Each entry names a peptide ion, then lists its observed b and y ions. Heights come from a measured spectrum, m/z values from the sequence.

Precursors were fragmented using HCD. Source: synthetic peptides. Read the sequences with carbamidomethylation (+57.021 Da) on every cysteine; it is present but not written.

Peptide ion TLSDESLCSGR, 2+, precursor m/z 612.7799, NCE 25
1010.421 <1000> [y9], 215.139 <449> [b2], 679.319 <213> [y6], 923.389 <150> [y8], 479.203 <145> [y4]
808.362 <117> [y7], 592.287 <98> [y5], 505.714 <81> [y9++], 319.172 <67> [y3], 302.171 <63> [b3]
562.256 <44> [y10++], 417.198 <37> [b4], 546.241 <36> [b5], 232.140 <24> [y2], 993.419 <17> [b9]
633.273 <16> [b6], 175.119 <14> [y1], 404.685 <9> [y7++], 906.387 <8> [b8], 746.357 <7> [b7]
1123.505 <6> [y10], 462.198 <3> [y8++]

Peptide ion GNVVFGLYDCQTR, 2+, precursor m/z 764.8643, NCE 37
172.072 <1000> [b2], 1159.520 <844> [y9], 1012.452 <778> [y8], 271.140 <724> [b3], 564.256 <516> [y4]
842.346 <348> [y6], 1258.589 <252> [y10], 175.119 <244> [y1], 679.283 <189> [y5], 955.430 <139> [y7]
136.074 <75> [Imm-Y], 276.167 <39> [y2], 370.208 <39> [b4]

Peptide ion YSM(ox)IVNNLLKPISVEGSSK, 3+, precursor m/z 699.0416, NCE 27
923.011 <1000> [y17++], 849.493 <918> [y16++], 792.951 <793> [y15++], 903.478 <486> [y9], 743.417 <372> [y14++]
398.138 <301> [b3], 251.103 <260> [b2], 452.243 <193> [y9++], 511.222 <130> [b4], 516.290 <84> [y10++]
686.396 <78> [y13++], 147.113 <75> [y1], 610.291 <71> [b5], 1144.657 <62> [y11], 378.198 <55> [y4]
507.241 <54> [y5], 806.425 <51> [y8], 1031.573 <47> [y10], 745.408 <40> [b13++], 234.145 <37> [y2]

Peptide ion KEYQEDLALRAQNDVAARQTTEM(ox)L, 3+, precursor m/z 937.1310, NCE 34
258.145 <1000> [b2], 421.208 <723> [b3], 279.137 <514> [y2], 837.908 <422> [b14++], 1009.028 <381> [y18++]
793.336 <378> [b6], 1066.542 <324> [y19++], 1276.624 <310> [y22++], 1100.559 <300> [b19++], 1090.542 <278> [b9]
1131.063 <259> [y20++], 952.486 <256> [y17++], 1135.578 <254> [y10], 887.442 <197> [b15++], 894.435 <189> [y7]
958.479 <187> [b17++], 132.102 <178> [y1], 678.309 <178> [b5], 623.825 <160> [b10++], 1036.509 <156> [y9]
1036.530 <156> [b18++], 1195.092 <143> [y21++], 1246.643 <141> [b10], 549.267 <120> [b4], 723.373 <113> [b12++]
965.472 <110> [y8], 860.426 <95> [y15++], 906.420 <90> [b7], 509.228 <57> [y4]

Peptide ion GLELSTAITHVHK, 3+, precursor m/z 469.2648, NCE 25
618.341 <1000> [y11++], 553.819 <503> [y10++], 497.277 <502> [y9++], 171.113 <379> [b2], 300.155 <146> [b3]
453.761 <123> [y8++], 621.347 <108> [y5], 734.431 <61> [y6], 805.468 <55> [y7], 147.113 <53> [y1]
993.548 <50> [y9], 403.238 <49> [y7++], 284.172 <42> [y2], 520.299 <37> [y4], 906.516 <26> [y8]
367.719 <25> [y6++], 383.240 <17> [y3], 500.271 <13> [b5], 601.319 <13> [b6], 311.177 <10> [y5++]

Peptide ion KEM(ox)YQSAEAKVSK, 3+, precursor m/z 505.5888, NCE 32
661.388 <1000> [y6], 532.345 <688> [y5], 819.457 <632> [y8], 568.244 <537> [b4], 732.425 <494> [y7]
405.180 <394> [b3], 333.213 <382> [y3], 234.145 <363> [y2], 461.308 <288> [y4], 783.334 <282> [b6]
266.676 <273> [y5++], 410.232 <270> [y8++], 696.302 <233> [b5], 392.171 <210> [b6++], 366.716 <200> [y7++]
147.113 <198> [y1], 348.655 <176> [b5++], 854.371 <152> [b7], 693.832 <124> [y12++], 684.827 <124> [b12++]
983.414 <99> [b8], 331.198 <84> [y6++], 629.311 <75> [y11++], 641.311 <74> [b11++], 1054.451 <72> [b9]
555.793 <52> [y10++], 231.158 <46> [y4++], 258.145 <43> [b2], 1110.579 <29> [y10], 947.516 <29> [y9]
203.094 <18> [b3++], 284.625 <16> [b4++], 492.211 <15> [b8++]

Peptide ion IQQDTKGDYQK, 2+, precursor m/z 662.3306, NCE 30
242.150 <1000> [b2], 1082.511 <859> [y9], 605.789 <687> [y10++], 954.453 <453> [y8], 541.759 <390> [y9++]
610.283 <381> [y5], 438.235 <347> [y3], 839.426 <332> [y7], 147.113 <259> [y1], 886.427 <254> [b8]
370.208 <139> [b3], 738.378 <139> [y6], 1177.548 <133> [b10], 485.235 <96> [b4], 275.171 <93> [y2]
1049.490 <89> [b9], 589.278 <85> [b10++], 586.283 <50> [b5], 1210.570 <44> [y10], 714.378 <35> [b6]
420.217 <33> [y7++], 553.262 <33> [y4], 771.400 <23> [b7], 525.249 <17> [b9++]

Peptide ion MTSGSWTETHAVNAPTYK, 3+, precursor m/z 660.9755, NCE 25
874.916 <1000> [y16++], 925.439 <406> [y17++], 831.400 <192> [y15++], 233.095 <183> [b2], 759.373 <110> [y13++]
666.333 <93> [y12++], 802.889 <47> [y14++], 863.462 <28> [y8], 792.425 <23> [y7], 508.277 <22> [y4]
147.113 <20> [y1], 551.288 <17> [y10++]

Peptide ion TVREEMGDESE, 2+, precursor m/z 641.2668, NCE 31
235.092 <1000> [y2], 1047.441 <937> [b9], 918.399 <869> [b8], 148.060 <612> [y1], 746.350 <386> [b6]
615.310 <314> [b5], 1134.473 <245> [b10], 803.372 <216> [b7], 459.703 <181> [b8++], 201.123 <154> [b2]
524.224 <128> [b9++], 1081.410 <94> [y9], 567.740 <83> [b10++], 357.224 <76> [b3], 486.267 <53> [b4]
667.224 <42> [y6], 364.135 <34> [y3], 308.158 <29> [b5++], 402.189 <28> [b7++]